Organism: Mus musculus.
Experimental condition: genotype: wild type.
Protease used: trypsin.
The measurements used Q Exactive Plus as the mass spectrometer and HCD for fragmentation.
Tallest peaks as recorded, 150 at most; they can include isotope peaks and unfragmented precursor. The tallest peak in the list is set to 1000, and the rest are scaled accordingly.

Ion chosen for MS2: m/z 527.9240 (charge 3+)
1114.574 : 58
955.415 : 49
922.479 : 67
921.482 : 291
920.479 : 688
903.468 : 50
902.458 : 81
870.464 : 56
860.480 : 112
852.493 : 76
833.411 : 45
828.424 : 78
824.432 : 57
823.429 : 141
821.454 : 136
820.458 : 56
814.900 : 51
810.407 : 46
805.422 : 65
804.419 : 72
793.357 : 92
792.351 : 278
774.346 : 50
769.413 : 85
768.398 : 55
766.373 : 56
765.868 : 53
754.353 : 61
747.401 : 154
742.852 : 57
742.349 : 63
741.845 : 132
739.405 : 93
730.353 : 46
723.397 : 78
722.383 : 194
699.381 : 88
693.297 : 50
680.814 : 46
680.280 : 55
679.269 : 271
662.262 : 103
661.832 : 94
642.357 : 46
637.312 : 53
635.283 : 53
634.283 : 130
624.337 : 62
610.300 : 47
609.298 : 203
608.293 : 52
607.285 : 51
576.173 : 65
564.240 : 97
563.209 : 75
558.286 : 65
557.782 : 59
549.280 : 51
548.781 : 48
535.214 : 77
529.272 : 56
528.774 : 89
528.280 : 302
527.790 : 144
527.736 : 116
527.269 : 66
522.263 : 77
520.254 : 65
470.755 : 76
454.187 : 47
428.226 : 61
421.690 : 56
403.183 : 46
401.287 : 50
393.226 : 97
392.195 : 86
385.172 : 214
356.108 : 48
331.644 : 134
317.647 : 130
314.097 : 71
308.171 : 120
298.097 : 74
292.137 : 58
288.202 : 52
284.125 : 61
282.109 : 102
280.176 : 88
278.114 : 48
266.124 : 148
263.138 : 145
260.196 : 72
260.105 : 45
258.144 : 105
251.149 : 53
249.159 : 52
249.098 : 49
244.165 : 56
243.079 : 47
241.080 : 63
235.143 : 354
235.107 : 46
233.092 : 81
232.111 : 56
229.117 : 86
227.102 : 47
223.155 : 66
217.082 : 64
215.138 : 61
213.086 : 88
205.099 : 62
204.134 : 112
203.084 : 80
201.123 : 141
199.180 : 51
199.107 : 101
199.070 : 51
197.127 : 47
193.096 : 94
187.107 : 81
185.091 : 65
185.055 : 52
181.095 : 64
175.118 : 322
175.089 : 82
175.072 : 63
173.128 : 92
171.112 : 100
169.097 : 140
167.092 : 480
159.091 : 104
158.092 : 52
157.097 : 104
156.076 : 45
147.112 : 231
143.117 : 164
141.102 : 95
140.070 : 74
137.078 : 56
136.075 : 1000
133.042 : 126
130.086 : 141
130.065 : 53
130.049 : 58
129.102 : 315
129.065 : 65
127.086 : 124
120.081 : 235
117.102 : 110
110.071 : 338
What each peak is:
175.118 y1 +R
393.226 y3 +AF
522.263 y4 +E
609.298 y5 +S
722.383 y6 +L
823.429 y7 +T
920.479 y8 +P
1114.574 y9 +H[+57.0215]
557.782 y9^2+
661.832 y11^2+ +HA
741.845 y12^2+ +C[+57.0215]
260.105 b2 +VC[+57.0215]
331.644 b5^2+ +HAH[+57.0215]
158.092 y1-NH3
548.781 y9-H2O^2+
421.690 b7-H2O^2+
232.111 a2
403.183 internal HAH[+57.0215]
563.209 internal C[+57.0215]HAH[+57.0215]
110.071 immonium H
120.081 immonium F
133.042 immonium C(cam)
549.280 y9-H2O^2+ isotope
558.286 y9^2+ isotope
610.300 y5 isotope
742.349 y12^2+ isotope
742.852 y12^2+ 2nd isotope
824.432 y7 isotope
921.482 y8 isotope
922.479 y8 2nd isotope
Shortlist: {"VC[+57.0215]HAH[+57.0215]PTLSEAFR": 0.80, "VC[+57.0215]H[+57.0215]AHPTLSEAFR": 0.05}
Too few site-determining ions to place the modification firmly.
From protein: Dihydrolipoyl dehydrogenase, mitochondrial (Dld, O08749)
Residues: 483-495
Species: Mus musculus
Observed mass: 1580.750 Da